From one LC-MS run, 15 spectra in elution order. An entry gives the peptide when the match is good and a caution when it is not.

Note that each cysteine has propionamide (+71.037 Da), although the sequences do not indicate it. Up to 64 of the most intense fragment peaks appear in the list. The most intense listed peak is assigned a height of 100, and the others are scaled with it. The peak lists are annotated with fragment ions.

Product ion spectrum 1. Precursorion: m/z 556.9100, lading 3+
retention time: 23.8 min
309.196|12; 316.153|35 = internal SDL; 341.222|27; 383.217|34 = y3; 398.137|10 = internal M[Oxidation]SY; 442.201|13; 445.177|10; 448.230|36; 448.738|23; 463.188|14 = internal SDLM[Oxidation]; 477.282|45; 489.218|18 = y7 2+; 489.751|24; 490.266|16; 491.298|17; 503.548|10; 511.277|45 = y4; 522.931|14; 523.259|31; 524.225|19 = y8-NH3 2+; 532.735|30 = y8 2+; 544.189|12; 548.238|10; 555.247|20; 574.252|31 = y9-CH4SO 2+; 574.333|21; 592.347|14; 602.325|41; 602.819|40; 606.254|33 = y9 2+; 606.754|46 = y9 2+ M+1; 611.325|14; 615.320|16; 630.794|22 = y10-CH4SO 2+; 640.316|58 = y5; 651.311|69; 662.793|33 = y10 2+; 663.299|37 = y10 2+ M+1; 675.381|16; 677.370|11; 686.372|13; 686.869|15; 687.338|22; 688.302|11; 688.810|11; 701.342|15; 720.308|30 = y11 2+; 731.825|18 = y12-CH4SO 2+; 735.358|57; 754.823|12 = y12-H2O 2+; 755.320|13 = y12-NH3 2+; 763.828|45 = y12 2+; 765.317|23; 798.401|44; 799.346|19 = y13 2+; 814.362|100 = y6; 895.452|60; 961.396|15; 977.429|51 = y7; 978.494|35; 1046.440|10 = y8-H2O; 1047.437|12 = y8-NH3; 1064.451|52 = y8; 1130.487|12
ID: AASDLM[Oxidation]SYCEQHAR
Conf.: 0.99
Molecular formula: C67H105N21O25S2 | Precursor mass error: +3.0 ppm

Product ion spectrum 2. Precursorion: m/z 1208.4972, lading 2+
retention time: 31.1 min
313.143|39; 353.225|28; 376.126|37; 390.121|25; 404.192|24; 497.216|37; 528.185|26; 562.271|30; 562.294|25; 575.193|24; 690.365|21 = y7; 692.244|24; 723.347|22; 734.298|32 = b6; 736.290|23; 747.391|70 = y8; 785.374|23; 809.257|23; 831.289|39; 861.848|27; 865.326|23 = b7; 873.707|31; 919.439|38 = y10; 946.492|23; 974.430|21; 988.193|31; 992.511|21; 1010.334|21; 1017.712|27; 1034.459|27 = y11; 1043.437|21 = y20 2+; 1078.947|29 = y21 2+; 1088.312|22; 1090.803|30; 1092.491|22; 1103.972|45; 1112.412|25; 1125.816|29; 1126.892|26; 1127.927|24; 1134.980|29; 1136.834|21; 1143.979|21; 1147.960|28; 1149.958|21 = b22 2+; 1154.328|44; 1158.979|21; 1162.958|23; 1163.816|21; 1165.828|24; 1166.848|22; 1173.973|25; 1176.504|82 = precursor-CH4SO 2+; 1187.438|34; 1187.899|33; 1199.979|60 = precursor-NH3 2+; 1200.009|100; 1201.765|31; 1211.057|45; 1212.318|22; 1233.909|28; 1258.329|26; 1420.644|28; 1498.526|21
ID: MQAQM[Oxidation]QMQM[Oxidation]QGGDGDGGALGHHV
Conf.: 0.75
Other candidates: MQAQM[Oxidation]QM[Oxidation]QMQGGDGDGGALGHHV (0.05); something else (0.20)
The peaks do not settle the modification site.

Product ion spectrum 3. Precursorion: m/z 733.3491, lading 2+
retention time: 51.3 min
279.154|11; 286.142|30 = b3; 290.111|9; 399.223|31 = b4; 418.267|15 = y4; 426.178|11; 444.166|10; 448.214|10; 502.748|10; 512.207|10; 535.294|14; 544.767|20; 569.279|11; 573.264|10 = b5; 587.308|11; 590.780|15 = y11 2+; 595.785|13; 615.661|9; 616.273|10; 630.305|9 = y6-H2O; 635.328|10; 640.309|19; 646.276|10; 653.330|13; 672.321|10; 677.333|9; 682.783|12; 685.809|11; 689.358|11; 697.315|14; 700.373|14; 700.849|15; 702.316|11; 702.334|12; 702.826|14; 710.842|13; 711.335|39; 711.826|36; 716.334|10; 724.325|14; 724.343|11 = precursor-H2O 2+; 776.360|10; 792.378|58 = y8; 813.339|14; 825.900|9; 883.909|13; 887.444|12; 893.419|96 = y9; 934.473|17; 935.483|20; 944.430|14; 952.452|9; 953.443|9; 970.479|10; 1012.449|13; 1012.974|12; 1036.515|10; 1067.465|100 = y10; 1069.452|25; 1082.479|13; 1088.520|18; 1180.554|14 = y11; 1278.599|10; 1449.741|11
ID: DGLLCTGSDDLSAK
Conf.: 0.90
Molecular formula: C59H100N16O25S | Precursor mass error: +4.8 ppm

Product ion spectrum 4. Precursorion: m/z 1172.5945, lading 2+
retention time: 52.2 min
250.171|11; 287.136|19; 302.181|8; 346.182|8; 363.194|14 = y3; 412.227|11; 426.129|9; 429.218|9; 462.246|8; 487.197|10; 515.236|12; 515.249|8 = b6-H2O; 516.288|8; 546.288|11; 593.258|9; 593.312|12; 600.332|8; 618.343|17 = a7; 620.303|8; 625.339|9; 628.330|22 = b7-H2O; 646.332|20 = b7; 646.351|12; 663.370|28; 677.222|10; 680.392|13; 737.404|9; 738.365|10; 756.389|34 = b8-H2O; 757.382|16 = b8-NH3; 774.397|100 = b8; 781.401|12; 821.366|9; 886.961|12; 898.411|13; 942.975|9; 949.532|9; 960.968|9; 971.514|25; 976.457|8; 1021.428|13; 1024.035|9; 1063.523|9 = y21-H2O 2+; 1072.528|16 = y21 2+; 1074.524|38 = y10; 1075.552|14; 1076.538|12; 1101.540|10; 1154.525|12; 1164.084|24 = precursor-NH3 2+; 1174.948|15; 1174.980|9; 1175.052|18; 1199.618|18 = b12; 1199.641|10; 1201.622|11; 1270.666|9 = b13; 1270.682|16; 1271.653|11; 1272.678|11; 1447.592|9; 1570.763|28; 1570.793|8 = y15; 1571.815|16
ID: TVTSGSIQPVTQAPQAGQMVDTK
Conf.: 0.90
Molecular formula: C98H166N28O36S | Precursor mass error: +0.2 ppm

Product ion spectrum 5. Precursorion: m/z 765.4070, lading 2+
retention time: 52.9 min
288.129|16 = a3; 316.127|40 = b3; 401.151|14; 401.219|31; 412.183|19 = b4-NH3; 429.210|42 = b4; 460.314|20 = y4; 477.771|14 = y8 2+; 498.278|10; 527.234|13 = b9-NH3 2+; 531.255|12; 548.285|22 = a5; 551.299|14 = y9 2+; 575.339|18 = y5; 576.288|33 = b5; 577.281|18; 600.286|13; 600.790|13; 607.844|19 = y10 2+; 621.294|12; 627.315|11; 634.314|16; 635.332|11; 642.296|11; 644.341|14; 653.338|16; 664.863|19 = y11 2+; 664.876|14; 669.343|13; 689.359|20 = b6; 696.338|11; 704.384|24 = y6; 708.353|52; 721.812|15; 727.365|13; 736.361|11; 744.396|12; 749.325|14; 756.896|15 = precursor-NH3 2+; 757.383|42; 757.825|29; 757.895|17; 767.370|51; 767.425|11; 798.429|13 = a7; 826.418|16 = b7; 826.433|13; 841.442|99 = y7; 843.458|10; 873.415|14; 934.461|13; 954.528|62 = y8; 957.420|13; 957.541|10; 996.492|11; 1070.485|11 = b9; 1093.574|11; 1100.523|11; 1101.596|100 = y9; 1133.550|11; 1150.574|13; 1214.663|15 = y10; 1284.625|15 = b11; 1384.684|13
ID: SNNIFLHEDLTVK
Conf.: 0.99
Molecular formula: C68H108N18O22 | Precursor mass error: +7.1 ppm

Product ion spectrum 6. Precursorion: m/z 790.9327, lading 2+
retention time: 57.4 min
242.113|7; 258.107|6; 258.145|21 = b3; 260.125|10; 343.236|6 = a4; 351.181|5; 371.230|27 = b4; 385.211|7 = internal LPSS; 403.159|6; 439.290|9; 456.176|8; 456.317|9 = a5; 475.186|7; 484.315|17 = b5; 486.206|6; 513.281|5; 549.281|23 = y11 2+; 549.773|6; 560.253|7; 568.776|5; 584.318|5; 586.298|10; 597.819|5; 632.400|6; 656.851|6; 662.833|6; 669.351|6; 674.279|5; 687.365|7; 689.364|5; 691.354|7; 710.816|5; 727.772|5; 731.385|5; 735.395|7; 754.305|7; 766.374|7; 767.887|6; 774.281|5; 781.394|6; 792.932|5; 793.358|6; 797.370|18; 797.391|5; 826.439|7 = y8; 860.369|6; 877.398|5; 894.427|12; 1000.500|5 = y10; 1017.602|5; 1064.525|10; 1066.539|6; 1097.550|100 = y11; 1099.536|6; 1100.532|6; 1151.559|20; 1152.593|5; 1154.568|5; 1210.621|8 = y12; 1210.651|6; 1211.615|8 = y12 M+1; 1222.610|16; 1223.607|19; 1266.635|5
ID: TGVLLPSSPEAEVPGK
Conf.: 0.90
Molecular formula: C70H117N17O24 | Precursor mass error: +3.2 ppm

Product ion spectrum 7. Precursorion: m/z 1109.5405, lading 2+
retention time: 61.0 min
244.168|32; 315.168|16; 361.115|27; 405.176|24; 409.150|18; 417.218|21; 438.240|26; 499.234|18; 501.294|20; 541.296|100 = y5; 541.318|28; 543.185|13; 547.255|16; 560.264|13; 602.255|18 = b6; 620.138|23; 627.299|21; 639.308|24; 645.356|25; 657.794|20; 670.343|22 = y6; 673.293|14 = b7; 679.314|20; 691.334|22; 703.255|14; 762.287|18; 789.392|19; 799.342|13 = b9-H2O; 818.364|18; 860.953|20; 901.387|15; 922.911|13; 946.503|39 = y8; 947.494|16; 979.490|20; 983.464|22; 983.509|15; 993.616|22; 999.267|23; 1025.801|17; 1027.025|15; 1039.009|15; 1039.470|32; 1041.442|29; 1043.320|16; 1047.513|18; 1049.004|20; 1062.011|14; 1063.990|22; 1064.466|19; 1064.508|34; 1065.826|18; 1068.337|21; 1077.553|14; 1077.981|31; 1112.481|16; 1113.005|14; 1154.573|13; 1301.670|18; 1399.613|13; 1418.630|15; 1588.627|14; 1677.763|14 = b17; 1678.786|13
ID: ELGCGAASGTPSGILYEPPAEK
Conf.: 0.60
Other candidates: something else (0.40)

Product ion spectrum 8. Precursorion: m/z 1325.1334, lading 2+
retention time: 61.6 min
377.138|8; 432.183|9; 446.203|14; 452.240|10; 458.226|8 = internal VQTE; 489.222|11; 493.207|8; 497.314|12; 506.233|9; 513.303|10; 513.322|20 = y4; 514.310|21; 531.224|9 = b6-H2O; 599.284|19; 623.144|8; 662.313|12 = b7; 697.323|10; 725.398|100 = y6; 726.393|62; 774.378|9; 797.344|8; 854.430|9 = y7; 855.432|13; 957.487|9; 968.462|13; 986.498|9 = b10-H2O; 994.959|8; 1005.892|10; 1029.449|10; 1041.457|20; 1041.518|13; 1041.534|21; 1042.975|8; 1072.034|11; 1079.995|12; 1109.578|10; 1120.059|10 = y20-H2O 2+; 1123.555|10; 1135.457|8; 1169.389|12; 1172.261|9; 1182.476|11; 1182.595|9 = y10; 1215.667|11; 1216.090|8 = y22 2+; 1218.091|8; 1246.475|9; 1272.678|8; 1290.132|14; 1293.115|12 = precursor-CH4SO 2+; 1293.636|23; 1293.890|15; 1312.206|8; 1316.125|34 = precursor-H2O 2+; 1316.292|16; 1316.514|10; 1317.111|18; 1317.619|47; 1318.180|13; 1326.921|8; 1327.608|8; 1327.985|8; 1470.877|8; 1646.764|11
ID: AM[Oxidation]SSVGIQTISDCSVQTEPDQLPR
Conf.: 0.90
Molecular formula: C108H181N31O42S2 | Precursor mass error: +3.8 ppm

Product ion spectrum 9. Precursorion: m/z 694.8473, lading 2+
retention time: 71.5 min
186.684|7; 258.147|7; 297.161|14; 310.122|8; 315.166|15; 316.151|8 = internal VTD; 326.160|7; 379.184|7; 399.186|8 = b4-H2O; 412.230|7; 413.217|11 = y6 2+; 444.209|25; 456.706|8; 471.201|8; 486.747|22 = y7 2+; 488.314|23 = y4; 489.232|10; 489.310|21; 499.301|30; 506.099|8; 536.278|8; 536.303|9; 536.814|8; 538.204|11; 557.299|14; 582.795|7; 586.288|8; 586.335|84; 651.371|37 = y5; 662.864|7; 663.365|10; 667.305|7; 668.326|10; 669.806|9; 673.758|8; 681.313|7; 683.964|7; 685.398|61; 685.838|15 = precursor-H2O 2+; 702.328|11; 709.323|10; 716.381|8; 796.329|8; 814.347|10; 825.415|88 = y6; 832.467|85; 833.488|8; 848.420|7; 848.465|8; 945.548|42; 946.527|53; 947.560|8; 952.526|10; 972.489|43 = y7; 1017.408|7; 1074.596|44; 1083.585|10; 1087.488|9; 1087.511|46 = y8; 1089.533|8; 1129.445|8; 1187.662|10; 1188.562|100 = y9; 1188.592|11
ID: TVTDFCYLLDK
Conf.: 0.99
Molecular formula: C63H97N13O20S | Precursor mass error: +7.7 ppm

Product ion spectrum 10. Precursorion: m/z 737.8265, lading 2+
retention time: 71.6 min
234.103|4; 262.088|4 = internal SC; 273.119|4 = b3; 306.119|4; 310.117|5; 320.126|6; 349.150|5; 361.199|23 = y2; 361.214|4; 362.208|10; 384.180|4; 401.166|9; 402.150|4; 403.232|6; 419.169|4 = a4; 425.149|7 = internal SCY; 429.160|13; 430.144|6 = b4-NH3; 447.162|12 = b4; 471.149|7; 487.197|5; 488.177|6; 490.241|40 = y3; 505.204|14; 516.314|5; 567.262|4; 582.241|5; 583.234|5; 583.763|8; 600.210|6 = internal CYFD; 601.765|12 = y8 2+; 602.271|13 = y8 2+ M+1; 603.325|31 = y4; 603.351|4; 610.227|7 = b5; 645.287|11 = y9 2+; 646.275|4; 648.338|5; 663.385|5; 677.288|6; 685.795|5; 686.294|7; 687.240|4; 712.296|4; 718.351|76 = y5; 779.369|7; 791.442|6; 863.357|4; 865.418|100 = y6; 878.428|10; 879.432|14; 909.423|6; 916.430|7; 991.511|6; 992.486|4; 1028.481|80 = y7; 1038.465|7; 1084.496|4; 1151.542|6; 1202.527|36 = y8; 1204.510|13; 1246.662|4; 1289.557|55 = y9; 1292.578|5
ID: NASCYFDIEWR
Conf.: 0.99
Molecular formula: C66H91N17O20S | Precursor mass error: +2.5 ppm
Looks chimeric with: LGEHNIDVLEGNEQFINAAK [z=3] - 516.314 y5; 663.385 y6; 779.369 b7; 791.442 y7

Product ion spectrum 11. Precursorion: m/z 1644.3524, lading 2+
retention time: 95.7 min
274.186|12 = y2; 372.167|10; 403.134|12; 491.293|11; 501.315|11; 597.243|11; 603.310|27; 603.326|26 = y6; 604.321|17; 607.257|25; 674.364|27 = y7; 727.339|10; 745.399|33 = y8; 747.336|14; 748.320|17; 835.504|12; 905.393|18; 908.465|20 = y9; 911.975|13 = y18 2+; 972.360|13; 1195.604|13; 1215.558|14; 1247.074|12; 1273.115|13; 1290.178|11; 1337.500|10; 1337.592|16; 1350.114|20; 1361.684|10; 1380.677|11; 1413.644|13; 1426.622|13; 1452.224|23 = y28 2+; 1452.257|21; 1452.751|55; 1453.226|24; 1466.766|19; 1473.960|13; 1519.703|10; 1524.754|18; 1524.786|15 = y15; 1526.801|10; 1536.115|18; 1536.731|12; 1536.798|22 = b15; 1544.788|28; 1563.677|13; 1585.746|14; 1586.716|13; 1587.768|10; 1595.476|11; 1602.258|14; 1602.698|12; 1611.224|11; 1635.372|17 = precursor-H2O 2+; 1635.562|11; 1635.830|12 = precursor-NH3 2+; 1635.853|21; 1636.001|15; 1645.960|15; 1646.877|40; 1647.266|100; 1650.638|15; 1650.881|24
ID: TVAIPSGENQINQIALNPTGTFLYAASGNAVR
Conf.: 0.90
Molecular formula: C144H231N41O47 | Precursor mass error: -1.3 ppm

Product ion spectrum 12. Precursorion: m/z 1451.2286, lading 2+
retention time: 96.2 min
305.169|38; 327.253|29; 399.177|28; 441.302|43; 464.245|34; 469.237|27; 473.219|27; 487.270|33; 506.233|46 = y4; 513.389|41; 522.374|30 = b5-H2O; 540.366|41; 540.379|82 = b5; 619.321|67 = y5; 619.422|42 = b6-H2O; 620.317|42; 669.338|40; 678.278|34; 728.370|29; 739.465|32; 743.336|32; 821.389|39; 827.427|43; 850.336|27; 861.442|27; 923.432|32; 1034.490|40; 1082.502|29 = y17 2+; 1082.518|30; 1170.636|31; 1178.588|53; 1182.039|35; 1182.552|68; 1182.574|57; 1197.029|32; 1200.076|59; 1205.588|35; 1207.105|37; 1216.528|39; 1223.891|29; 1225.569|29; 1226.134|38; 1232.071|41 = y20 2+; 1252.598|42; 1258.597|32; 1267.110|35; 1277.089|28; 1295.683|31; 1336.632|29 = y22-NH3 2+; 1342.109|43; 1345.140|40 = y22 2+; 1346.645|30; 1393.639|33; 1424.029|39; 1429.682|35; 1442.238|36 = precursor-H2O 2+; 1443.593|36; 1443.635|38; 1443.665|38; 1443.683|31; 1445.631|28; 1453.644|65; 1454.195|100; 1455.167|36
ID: VILITPTPLCETAWEEQCIIQGCK
Conf.: 0.90
Molecular formula: C128H209N31O39S3 | Precursor mass error: -2.1 ppm

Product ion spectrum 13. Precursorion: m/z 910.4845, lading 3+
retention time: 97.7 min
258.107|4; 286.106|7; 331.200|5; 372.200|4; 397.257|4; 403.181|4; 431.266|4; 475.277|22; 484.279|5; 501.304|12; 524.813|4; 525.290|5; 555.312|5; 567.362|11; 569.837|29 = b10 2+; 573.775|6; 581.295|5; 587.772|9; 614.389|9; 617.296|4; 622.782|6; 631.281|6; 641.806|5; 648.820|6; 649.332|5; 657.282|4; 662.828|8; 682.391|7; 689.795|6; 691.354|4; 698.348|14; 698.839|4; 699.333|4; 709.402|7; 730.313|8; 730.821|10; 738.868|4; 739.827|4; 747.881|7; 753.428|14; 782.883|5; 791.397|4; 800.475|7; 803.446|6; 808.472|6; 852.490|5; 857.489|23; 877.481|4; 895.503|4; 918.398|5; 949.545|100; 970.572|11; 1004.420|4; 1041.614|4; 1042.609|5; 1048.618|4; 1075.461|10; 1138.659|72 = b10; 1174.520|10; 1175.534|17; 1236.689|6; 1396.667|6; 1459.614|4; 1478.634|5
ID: IKNGLDQLQKIVPDGHTFM[Oxidation]QAGFR
Conf.: 0.35
Other candidates: LPPPPPGEQPPSGSGHGRPPGARPPHR (0.15); something else (0.50)
Different peptides fit this precursor.
Looks chimeric with: GAEILADTFKDYAVSTVPVADGLHLK [z=3] - 258.107 b3; 397.257 y3; 484.279 b5; 555.312 b6; 567.362 y5; 682.391 y6; 753.428 y7; 852.490 y8; 949.545 y9; 1048.618 y10; 1236.689 y12

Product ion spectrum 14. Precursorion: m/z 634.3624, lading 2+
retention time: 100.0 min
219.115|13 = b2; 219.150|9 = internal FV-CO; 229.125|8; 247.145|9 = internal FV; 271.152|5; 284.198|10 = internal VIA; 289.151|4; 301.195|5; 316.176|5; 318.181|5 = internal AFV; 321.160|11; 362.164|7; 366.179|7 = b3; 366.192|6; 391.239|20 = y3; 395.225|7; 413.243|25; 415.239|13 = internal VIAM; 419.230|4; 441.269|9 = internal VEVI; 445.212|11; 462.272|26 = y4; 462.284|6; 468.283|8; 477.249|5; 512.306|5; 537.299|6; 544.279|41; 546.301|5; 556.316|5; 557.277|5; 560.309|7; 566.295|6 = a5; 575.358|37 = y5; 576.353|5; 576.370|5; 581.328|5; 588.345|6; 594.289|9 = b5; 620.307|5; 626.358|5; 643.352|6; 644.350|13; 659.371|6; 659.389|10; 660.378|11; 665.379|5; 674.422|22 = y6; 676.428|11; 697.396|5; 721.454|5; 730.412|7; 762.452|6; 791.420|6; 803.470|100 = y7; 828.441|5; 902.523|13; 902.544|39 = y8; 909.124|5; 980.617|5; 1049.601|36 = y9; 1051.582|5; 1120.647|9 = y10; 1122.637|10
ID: FAFVEVIAMIK
Conf.: 0.99
Molecular formula: C62H98N12O14S | Precursor mass error: +4.4 ppm

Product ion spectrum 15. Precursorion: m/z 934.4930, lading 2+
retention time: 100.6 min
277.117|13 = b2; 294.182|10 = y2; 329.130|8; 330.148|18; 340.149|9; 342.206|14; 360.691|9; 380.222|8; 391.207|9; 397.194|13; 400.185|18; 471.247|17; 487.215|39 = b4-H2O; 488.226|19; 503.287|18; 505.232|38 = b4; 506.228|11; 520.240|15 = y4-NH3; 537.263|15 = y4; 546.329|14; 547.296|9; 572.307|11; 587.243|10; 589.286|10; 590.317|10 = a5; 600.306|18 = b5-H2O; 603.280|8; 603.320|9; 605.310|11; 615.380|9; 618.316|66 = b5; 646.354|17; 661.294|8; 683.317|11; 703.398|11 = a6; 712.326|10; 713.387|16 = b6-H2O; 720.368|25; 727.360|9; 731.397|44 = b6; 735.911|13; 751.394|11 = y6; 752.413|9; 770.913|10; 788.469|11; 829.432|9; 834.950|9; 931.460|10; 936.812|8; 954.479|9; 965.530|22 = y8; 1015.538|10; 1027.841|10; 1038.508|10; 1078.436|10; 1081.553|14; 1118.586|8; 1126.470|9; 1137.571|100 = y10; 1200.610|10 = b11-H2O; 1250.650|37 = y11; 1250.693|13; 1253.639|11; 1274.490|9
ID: EFLDLLGDTITLQDFK
Conf.: 0.99
Molecular formula: C86H134N18O28 | Precursor mass error: +5.3 ppm

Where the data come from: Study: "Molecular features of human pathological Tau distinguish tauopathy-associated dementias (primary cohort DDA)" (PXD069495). Taxon: Homo sapiens. The proteins had been digested by trypsin. Instrument | timsTOF Pro.